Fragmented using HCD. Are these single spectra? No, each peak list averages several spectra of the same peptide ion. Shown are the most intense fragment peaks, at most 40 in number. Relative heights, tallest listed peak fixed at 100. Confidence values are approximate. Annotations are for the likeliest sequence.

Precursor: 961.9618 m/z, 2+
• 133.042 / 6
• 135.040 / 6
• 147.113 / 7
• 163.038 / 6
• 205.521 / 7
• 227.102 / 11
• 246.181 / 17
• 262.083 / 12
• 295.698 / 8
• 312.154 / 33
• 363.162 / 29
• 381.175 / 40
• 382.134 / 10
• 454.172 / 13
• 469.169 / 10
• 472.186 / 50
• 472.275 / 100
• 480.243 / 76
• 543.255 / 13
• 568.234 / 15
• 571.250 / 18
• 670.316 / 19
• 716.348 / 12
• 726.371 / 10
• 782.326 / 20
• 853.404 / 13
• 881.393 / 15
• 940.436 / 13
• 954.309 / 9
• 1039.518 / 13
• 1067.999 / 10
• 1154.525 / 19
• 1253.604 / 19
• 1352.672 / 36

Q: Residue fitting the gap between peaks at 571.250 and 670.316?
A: Here the gap is 99.066, a match for valine (V) with its residue mass of 99.068.

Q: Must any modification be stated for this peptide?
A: Yes, it has cyclisation to pyroglutamate on E1 and carbamidomethylation on C4.

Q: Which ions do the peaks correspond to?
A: y4 (472.275), b4 (472.186), y12 (1352.672), b3 (312.154), b6 (670.316), y11 (1253.604), y10 (1154.525), b5 (571.250), y2 (246.181), y8 (940.436), y9 (1039.518), y7 (853.404), a5 (543.255), b4-H2O (454.172), y6 (716.348), int(TC(+57.02)) (262.083), int(PE) (227.102), int(SHED) (469.169), int(HED) (382.134), y13 2+ (726.371), y1 (147.113), Imm-C(cam) (133.042)

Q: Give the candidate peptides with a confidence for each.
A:
- E(-18.01)VTC(+57.02)VVVDVSHEDPEVK (99%)

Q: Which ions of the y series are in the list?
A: y1, y2, y4, y6, y7, y8, y9, y10, y11, y12 and y13.

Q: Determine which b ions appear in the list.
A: b3, b4, b5 and b6.